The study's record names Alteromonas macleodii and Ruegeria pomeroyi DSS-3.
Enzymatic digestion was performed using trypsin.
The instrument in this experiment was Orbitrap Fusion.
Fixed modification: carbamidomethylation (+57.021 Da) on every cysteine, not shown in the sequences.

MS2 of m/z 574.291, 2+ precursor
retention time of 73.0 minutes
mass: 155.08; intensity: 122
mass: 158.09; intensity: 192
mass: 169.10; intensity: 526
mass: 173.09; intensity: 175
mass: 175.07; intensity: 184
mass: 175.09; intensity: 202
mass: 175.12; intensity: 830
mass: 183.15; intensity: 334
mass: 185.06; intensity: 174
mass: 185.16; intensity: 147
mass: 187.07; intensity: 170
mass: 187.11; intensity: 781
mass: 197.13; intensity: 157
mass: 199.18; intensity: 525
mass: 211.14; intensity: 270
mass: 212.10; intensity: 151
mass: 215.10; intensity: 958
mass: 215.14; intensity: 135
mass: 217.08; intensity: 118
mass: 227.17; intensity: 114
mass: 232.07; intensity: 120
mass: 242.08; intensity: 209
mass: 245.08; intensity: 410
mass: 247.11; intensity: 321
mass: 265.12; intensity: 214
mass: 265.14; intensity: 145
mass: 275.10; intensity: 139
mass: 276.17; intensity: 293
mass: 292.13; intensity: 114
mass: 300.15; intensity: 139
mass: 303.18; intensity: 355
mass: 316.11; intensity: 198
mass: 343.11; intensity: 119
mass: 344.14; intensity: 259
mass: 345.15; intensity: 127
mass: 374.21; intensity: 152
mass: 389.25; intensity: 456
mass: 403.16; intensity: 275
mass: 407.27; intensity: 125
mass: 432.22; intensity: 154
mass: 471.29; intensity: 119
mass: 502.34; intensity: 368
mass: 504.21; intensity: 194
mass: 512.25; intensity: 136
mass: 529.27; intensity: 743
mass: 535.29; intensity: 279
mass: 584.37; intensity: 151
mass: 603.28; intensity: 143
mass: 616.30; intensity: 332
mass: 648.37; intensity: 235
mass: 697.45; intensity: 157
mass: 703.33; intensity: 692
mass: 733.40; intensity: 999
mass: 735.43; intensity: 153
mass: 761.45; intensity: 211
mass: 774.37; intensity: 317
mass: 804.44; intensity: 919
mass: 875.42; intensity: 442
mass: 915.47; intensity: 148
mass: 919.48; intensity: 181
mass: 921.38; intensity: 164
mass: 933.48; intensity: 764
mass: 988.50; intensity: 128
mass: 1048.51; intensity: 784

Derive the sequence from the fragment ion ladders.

The 2+ precursor ion, m/z 574.291, has neutral mass 1146.567 Da.

y series, reading in from the C-terminus, initial value water plus a proton (19.018):
y1 175.12: +156.10 = R
y2 276.17: +101.05 = T
y3 389.25: +113.08 = L/I
y4 502.34: +113.09 = L/I
y6 733.40: +231.06 = a mass that would fit A + C(+57.02)
y7 804.44: +71.04 = A
y8 933.48: +129.04 = E
y9 1048.51: +115.03 = D
Remainder from the last y ion to MH+: 99.06 = V

The b series goes from the N-terminus, and its starting value is a proton (1.007):
b2 215.10: +214.09 = a mass that would fit D + V
b3 344.14: +129.04 = E

Together the steps give VDEA[231.06]LLTR, with each open stretch written as its mass. Leu and Ile weigh the same, so both are written L.

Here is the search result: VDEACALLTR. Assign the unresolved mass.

C(cam)A weighs 231.068, for the gap of 231.06.
Total: 1146.570 Da calculated, 1146.567 Da from the precursor.

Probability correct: 0.99
Labelled peaks: 733.40 -> y(6)+, 215.10 -> b(2)+, 804.44 -> y(7)+, 175.12 -> y(1)+, 1048.51 -> y(9)+, 187.11 -> a(2)+, 933.48 -> y(8)+, 199.18 -> int. LL-CO, 389.25 -> y(3)+, 245.08 -> int. DE, 502.34 -> y(4)+, 276.17 -> y(2)+, 344.14 -> b(3)+, 316.11 -> int. DEA, 158.09 -> y(1)-NH3+, 197.13 -> int. LT-H2O, 915.47 -> y(8)-H2O+, 215.14 -> int. LT, 232.07 -> int. AC, 217.08 -> int. DE-CO, 227.17 -> int. LL
Another precursor seems to contribute: EYQTPIITASSPEGAR/3 at m/z 573.96, with 303.18 -> y(3)+, 432.22 -> y(4)+, 529.27 -> y(5)+, 616.30 -> y(6)+, 703.33 -> y(7)+, 774.37 -> y(8)+, 875.42 -> y(9)+, 988.50 -> y(10)+